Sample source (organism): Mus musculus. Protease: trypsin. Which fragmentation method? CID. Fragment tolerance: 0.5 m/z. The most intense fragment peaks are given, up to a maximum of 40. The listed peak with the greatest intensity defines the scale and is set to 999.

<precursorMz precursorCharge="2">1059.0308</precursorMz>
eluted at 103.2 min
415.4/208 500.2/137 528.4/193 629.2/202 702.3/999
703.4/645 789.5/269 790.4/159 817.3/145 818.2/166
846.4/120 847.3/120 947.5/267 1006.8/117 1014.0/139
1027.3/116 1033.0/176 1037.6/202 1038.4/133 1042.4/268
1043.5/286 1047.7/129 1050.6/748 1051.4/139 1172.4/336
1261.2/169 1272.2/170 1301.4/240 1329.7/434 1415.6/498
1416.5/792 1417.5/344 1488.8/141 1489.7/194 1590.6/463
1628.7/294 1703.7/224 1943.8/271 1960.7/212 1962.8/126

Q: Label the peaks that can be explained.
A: 702.3 = y(5), 817.3 = y(6) +D, 1488.8 = y(12), 415.4 = b(2) +[+229.1629]-GQ, 528.4 = b(3) +L, 629.2 = b(4) +T, 789.5 = b(5) +C[+57.0215], 846.4 = b(6) +G, 1042.4 = b(8) +PV, 1415.6 = b(11) +EED, 500.2 = a(3), 790.4 = b(5) 13C

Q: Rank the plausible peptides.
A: [+229.1629]-GQLTC[+57.0215]GPVEEDVLWER, probability 0.99

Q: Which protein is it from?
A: Probable cysteine--tRNA ligase, mitochondrial (Cars2, Q8BYM8), residues 368 to 383.

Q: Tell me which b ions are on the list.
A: b2, b3, b4, b5, b6, b8 and b11.

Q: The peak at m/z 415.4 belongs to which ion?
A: m/z: 415.4 | Ion: b(2) | Description: the first 2 residues (GQ), charge 1+